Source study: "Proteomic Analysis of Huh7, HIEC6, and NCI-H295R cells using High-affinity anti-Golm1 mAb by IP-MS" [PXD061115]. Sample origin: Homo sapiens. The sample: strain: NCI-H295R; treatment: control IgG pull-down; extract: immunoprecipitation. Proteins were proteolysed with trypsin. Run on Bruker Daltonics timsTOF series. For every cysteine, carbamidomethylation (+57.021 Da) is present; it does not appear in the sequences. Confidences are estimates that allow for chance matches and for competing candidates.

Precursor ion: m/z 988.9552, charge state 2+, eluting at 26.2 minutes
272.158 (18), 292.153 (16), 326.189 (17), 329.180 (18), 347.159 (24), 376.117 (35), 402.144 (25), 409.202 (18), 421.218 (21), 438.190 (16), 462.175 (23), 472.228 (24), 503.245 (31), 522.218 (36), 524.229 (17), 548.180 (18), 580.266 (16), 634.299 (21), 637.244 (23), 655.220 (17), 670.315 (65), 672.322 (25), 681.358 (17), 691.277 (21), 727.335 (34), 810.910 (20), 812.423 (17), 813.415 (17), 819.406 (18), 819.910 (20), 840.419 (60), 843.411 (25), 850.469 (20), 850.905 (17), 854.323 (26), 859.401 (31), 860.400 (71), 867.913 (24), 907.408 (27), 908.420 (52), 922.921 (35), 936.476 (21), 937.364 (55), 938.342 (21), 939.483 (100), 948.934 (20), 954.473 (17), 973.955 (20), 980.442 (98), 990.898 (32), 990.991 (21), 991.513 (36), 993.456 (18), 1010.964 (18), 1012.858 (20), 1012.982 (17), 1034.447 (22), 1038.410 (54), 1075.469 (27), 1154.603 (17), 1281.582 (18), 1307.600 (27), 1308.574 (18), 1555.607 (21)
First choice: YPIEH(ox)GIITNWDDMEK
P(correct): 25%
Also possible: YP(ox)IEHGIITNWDDMEK 10%; another sequence or form 65%
The peaks do not settle the modification site.
Fragment ions, taking the likeliest candidate: internal ITN (329.180) | internal DME (376.117) | b4 (503.245) | y4 (522.218) | internal WDDM (548.180) | y5 (637.244) | y15²⁺ (907.408) | y7 (937.364) | b8 (939.483) | precursor-NH3²⁺ (980.442) | y8 (1038.410)